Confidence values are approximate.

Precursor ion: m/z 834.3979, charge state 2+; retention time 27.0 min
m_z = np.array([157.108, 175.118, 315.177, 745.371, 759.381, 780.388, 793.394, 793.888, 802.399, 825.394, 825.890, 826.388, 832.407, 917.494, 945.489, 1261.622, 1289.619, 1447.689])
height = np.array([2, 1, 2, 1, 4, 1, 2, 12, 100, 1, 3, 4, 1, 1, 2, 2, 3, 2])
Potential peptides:
* RGGAAANFSITGGEM[Oxidation]GR: good
Mods: oxidation on M15 | Monoisotopic mass: 1666.7846 Da | Intensity explained: 87% | Backbone bonds with an ion: 5 of 16 | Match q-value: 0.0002
Interpreted peaks: 175.118 (y_1 +R), 745.371 (b_8), 832.407 (b_9 +S), 945.489 (b_10 +I), 1289.619 (b_14), 157.108 (y_1-H2O), 315.177 (y_3-CH4SO), 1447.689 (y_16-CH4SO), 917.494 (a_10), 1261.622 (a_14), 802.399 (p-CH4SO 2+), 825.394 (p-H2O 2+), 825.890 (p-NH3 2+), 826.388 (p-NH3 2+ isotope)

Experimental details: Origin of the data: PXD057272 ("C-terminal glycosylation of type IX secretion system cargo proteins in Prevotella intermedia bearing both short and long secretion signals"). Origin (species): Prevotella intermedia ATCC 25611 = DSM 20706. Conditions of this sample: strain: ATCC 25611; medium: brain-heart infusion and tryptic soy broth with hemin, vitamin K and cysteine; time: 24 h growth. Digestion enzyme: trypsin. Instrument: Orbitrap Fusion Lumos; fragmentation: HCD.